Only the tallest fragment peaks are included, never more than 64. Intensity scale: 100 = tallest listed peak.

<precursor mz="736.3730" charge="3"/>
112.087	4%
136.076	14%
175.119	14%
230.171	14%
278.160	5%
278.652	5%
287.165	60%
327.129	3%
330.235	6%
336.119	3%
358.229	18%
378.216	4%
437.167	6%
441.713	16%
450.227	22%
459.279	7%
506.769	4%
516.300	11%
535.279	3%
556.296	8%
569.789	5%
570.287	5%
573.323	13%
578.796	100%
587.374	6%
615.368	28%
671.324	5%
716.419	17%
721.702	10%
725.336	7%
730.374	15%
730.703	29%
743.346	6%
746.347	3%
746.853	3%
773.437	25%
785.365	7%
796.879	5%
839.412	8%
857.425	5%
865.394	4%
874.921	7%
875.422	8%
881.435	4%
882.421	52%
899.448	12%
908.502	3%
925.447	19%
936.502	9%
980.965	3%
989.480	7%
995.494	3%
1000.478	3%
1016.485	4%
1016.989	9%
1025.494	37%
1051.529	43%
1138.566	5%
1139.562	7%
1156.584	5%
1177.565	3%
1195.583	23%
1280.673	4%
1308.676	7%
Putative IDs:
- (+229.16)-QTGVTGYDSGLPNDQNRR: 99%
Modified residues: a TMT 6/10/11-plex tag on the N-terminus
Chemical formula: C88[13C]4H148N29[15N]O33
Monoisotopic mass: 2206.0930 Da
Error: +1.9 ppm
Backbone bonds with an ion: 13 of 17
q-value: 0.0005
Neutral mass: 2206.097 Da
Fragment ions: {"Imm-R-NH3": 112.087, "Imm-Y": 136.076, "y1": 175.119, "intact tag": 230.171, "y4-NH3++": 278.652, "y4++": 287.165, "internal PND": 327.129, "a1": 330.235, "internal GYD": 336.119, "b1": 358.229, "internal TGYD": 437.167, "y7-NH3++": 441.713, "y7++": 450.227, "b2": 459.279, "y8++": 506.769, "b3": 516.300, "y9++": 535.279, "y4-NH3": 556.296, "y10-H2O++": 569.789, "y10-NH3++": 570.287, "y4": 573.323, "y10++": 578.796, "a4": 587.374, "b4": 615.368, "y5-NH3": 671.324, "b5": 716.419, "internal PNDQNR": 725.336, "precursor-H2O+++": 730.374, "precursor-NH3+++": 730.703, "y13++": 746.347, "y13++ M+1": 746.853, "b6": 773.437, "y6-NH3": 785.365, "y14++": 796.879, "y16++": 874.921, "y16++ M+1": 875.422, "y7-H2O": 881.435, "y7-NH3": 882.421, "y7": 899.448, "a7": 908.502, "y17++": 925.447, "b7": 936.502, "b8": 1051.529, "b9": 1138.566, "y10-NH3": 1139.562, "y10": 1156.584, "b10-H2O": 1177.565, "b10": 1195.583, "a11": 1280.673, "b11": 1308.676}

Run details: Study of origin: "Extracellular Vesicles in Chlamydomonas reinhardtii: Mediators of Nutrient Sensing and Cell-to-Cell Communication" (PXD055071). Taxonomy: Chlamydomonas reinhardtii. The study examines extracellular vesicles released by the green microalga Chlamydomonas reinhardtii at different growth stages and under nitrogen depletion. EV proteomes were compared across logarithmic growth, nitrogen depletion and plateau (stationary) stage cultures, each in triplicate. Sample conditions: material: extracellular vesicles from culture medium. The digest was prepared with trypsin. Spectra were acquired by HCD fragmentation; the instrument was Orbitrap Fusion.